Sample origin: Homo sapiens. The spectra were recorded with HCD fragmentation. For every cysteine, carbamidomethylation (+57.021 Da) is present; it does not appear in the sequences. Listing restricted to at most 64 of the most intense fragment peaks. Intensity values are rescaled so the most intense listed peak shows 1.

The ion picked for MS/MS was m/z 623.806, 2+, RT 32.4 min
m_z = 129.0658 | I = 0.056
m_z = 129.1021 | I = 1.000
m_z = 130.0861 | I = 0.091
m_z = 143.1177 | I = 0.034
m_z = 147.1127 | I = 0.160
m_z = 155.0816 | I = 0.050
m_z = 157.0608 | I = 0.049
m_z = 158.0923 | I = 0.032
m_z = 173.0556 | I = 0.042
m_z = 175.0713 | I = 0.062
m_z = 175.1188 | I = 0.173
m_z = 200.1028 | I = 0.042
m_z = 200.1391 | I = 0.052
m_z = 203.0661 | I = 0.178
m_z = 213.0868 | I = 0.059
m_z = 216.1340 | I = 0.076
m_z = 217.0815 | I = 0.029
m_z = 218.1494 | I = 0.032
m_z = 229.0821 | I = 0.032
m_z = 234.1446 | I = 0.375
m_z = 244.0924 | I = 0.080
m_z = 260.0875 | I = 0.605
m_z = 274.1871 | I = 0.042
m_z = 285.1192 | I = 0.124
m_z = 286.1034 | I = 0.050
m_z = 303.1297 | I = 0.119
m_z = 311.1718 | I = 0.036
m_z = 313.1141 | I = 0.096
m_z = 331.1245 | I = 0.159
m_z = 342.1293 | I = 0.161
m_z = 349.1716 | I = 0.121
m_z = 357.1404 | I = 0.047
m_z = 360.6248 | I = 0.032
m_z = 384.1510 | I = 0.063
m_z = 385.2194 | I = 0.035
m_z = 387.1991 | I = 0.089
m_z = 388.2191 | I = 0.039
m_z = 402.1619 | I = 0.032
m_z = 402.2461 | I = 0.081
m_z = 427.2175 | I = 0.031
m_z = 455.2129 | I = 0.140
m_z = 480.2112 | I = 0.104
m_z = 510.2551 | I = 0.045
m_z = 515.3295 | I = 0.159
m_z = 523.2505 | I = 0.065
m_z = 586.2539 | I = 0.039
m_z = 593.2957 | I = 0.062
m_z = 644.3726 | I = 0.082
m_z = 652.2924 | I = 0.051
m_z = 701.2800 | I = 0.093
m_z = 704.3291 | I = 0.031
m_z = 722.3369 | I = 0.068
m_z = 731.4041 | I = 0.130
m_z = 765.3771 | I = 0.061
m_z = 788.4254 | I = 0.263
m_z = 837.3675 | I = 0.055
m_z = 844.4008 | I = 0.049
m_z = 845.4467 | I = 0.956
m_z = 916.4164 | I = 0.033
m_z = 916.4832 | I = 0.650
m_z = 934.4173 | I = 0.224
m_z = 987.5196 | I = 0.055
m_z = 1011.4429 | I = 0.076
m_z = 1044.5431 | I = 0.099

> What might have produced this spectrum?
SDGAAGGSEIQVR (confident, 99%)

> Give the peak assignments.
129.0658 = internal GA, 158.0923 = y1-NH3+, 173.0556 = internal DG, 175.0713 = a2+, 175.1188 = y1+, 200.1028 = internal GAA, 203.0661 = b2+, 217.0815 = internal SE, 244.0924 = internal DGA, 260.0875 = b3+, 274.1871 = y2+, 303.1297 = a4+, 313.1141 = b4-H2O+, 331.1245 = b4+, 384.1510 = b5-H2O+, 385.2194 = y3-NH3+, 402.1619 = b5+, 402.2461 = y3+, 515.3295 = y4+, 644.3726 = y5+, 731.4041 = y6+, 788.4254 = y7+, 845.4467 = y8+, 916.4832 = y9+, 987.5196 = y10+, 1044.5431 = y11+

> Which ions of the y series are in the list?
y1, y2, y3, y4, y5, y6, y7, y8, y9, y10 and y11.

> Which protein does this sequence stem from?
Enoyl-CoA hydratase domain-containing protein 2, mitochondrial (ECHDC2, Q86YB7), residues 21 to 33.

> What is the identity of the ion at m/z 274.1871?
The peak at m/z 274.1871 is assigned to y2+, which represents the last 2 residues (VR), charge 1+.